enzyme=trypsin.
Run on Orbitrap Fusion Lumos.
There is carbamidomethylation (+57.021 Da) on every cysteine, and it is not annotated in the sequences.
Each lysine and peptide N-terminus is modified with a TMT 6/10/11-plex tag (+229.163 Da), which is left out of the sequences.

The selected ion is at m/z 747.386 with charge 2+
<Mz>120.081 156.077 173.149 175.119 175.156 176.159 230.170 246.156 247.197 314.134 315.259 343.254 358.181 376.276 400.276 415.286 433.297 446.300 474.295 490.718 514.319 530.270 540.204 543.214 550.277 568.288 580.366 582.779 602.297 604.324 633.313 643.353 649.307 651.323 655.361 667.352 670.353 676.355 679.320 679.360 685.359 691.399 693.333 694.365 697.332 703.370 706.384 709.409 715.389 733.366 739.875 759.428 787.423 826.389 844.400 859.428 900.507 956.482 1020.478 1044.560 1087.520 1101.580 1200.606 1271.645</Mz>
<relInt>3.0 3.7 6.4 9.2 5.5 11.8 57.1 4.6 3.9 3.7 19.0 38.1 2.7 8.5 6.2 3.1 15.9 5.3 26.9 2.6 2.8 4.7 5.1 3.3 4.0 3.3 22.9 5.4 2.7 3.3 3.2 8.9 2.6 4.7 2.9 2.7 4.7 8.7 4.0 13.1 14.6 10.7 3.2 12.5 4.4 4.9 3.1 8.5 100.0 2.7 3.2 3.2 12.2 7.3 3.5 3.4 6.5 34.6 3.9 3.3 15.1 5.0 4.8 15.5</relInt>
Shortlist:
- LMPSELSGGM[Oxidation]AR: high
Mods: oxidation on M10; Chemical formula: C59[13C]4H109N16[15N]O20S2; Calculated monoisotopic mass: 1492.7581 Da; Bond coverage: 8 of 11; Stretches of unproven order: P3-E5, S7-G8
Peaks accounted for:
715.389	parent-CH4SO^2+
230.170	cleaved tag
343.254	b1
956.482	y10-CH4SO
474.295	b2
315.259	a1
1087.520	y11-CH4SO
787.423	b5
175.119	y1
643.353	y7-CH4SO
900.507	b6
446.300	a2
1101.580	b9
530.270	y6-CH4SO
246.156	y2
1020.478	y10
314.134	PSE internal
859.428	y9-CH4SO
1044.560	b8
759.428	a5